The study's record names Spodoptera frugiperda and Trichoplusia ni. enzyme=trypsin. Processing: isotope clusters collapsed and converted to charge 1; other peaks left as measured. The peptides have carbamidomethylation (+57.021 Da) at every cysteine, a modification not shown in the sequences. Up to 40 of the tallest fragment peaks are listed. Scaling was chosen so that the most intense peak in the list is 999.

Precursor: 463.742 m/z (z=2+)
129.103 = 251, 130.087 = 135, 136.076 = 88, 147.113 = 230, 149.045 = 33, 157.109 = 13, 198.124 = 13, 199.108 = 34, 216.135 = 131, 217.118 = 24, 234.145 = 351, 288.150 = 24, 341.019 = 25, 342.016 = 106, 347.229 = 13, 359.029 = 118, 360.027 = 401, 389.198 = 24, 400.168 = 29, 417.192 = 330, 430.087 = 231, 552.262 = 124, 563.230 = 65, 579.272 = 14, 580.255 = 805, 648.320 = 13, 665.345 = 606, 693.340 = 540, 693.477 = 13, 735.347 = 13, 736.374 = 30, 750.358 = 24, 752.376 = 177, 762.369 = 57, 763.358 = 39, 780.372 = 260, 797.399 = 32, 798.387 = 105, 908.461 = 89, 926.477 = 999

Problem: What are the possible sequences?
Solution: RMEYISK
P(correct): 99%
Also possible: n/a

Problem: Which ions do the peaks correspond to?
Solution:
129.10: y1-18
130.09: y1-17
136.08: imm. Y
147.11: y1
216.14: y2-18
217.12: y2-17
234.15: y2
288.15: b2
347.23: y3
389.20: a3
400.17: b3-17
417.19: b3
552.26: a4
563.23: b4-17
580.26: b4
665.35: a5
693.34: b5
752.38: a6
762.37: b6-18
780.37: b6
926.48: p